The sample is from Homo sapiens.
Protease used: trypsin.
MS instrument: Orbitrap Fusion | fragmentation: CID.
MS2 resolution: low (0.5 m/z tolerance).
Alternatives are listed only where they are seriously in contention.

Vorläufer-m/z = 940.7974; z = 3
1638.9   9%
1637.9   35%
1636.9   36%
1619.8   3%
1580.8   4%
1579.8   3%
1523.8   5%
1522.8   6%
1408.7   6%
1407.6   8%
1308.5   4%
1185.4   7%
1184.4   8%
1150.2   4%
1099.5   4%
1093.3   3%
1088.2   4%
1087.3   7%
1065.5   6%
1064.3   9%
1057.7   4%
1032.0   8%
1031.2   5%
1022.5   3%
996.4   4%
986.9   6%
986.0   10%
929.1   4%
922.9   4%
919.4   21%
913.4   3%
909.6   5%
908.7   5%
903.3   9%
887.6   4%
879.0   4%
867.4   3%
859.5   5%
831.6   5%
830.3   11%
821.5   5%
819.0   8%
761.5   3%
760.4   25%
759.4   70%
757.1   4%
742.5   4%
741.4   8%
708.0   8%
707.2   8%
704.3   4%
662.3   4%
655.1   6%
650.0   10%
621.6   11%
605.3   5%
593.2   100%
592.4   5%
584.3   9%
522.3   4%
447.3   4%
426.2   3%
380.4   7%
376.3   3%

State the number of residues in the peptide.
23 residues.

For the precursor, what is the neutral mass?
Applying (m/z − 1.00728) × 3 yields 2819.370 Da.

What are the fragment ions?
376.3: y1
447.3: y2
605.3: y4
662.3: y5
759.4: y6
830.3: y7
1184.4: y10
593.2: y10++
621.6: y11++
650.0: y12++
757.1: y14++
879.0: y16++
1057.7: y17++
1093.3: y18++
1150.2: y19++
903.3: y22+++
1064.3: b7
1308.5: b9
1407.6: b10
704.3: b10++
1522.8: b11
1579.8: b12
1636.9: b13
819.0: b13++
867.4: b14++
741.4: y6-H2O
742.5: y6-H2O iso1
760.4: y6 iso1
1185.4: y10 iso1
1408.7: b10 iso1
1523.8: b11 iso1
1580.8: b12 iso1
1637.9: b13 iso1

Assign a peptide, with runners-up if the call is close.
1. [Acetyl]-AMNYNAK[TMT6plex]DEVDGGPPC[Carbamidomethyl]APGGTAK[TMT6plex], probability 99%

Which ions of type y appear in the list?
y1, y2, y4, y5, y6, y7, y10, y11, y12, y14, y16, y17, y18, y19 and y22.

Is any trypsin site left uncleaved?
1, namely after K7.